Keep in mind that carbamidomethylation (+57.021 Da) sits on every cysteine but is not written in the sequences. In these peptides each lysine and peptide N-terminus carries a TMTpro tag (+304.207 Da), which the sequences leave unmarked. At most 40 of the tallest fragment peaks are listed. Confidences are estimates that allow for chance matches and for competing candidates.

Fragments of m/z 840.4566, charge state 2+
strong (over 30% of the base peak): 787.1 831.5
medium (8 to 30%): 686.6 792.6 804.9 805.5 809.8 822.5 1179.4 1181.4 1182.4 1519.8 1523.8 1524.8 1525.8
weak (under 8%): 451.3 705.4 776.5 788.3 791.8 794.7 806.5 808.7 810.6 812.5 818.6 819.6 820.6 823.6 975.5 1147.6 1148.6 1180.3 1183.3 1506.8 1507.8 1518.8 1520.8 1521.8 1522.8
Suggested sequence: STLVMGIQQENR
Estimated probability: 60%
Assigned peaks:
787.1,y6
975.5,y8
705.4,b4
818.6,b5-H2O
831.5,precursor-H2O^2

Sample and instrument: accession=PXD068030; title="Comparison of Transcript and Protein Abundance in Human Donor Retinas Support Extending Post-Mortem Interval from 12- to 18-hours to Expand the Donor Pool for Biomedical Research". Sample origin: Homo sapiens. Protein cleavage by trypsin. The mass spectrometer used was Orbitrap Eclipse, with CID as the fragmentation method. Low-resolution MS/MS; allow 0.5 m/z on fragment masses.